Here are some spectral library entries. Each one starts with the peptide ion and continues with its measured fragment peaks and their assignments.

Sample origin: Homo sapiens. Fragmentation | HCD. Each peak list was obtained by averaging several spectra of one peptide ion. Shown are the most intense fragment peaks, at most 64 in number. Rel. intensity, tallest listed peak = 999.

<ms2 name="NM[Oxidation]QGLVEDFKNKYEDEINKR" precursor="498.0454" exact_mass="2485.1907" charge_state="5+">
<masses>173.129 175.119 181.061 185.166 187.144 188.038 199.072 201.124 205.064 216.099 226.119 227.066 229.118 235.108 243.144 244.094 245.075 265.118 276.172 303.215 321.192 330.196 340.154 384.151 387.710 396.711 417.258 440.221 443.224 443.805 448.150 453.225 453.476 461.812 463.220 479.823 480.212 522.940 528.612 530.345 533.763 561.224 562.243 566.953 567.288 597.810 597.961 598.296 603.964 609.968 637.308 639.827 642.990 654.835 659.384 682.300 718.877 774.412 792.408 849.928 903.456 905.437 914.445 1066.517</masses>
<heights>191 530 162 108 455 339 192 519 421 118 201 160 273 165 151 183 259 127 162 132 248 202 135 199 175 138 566 131 158 133 324 169 106 317 124 748 175 134 756 363 161 242 120 376 547 138 205 339 999 550 109 265 398 299 358 121 279 570 192 240 522 147 177 374</heights>
<annotation>"" "y1" "" "" "" "" "" "internal VE-CO" "" "" "" "internal ED-H2O" "internal VE" "" "internal KN" "" "internal ED" "" "internal FK" "y2" "y5-H2O++" "y5++" "" "" "y6++" "" "y3" "" "y7-H2O++" "" "" "" "" "" "" "" "" "" "y12+++" "y4" "y8++" "" "" "y13+++" "y13+++ iso1" "y9++" "" "" "" "" "" "" "y15+++" "y10++" "y5" "" "y11++" "y6" "" "y13++" "y7" "" "" "y8"</annotation>
</ms2>
Posterior probability: 99%